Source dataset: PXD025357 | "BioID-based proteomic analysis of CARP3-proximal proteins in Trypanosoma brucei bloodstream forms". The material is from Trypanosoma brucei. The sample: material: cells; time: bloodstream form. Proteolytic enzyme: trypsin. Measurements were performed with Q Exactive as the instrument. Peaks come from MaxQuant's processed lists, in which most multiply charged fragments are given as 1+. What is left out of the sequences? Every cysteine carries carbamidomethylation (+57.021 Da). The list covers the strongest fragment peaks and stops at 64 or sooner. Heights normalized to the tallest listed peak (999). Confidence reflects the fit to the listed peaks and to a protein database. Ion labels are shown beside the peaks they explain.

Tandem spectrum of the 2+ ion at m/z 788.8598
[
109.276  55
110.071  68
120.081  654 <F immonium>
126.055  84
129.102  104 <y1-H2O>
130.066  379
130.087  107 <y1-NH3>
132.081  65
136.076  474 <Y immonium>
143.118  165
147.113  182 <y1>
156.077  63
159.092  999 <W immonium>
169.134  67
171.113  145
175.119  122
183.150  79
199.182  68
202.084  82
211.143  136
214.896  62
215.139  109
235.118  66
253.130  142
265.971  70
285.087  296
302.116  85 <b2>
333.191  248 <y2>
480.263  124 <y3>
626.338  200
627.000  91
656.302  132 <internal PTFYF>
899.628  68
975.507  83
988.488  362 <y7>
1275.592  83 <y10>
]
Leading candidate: WDGETPTFYFWK
Estimated probability: 0.90
Modifications: none; Calculated mass: 1575.7034 Da; Bond coverage: 5 of 11; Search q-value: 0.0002; Observed mass: 1575.705 Da; Residues whose order the peaks leave open: W1-D2, G3-T5, P6-Y9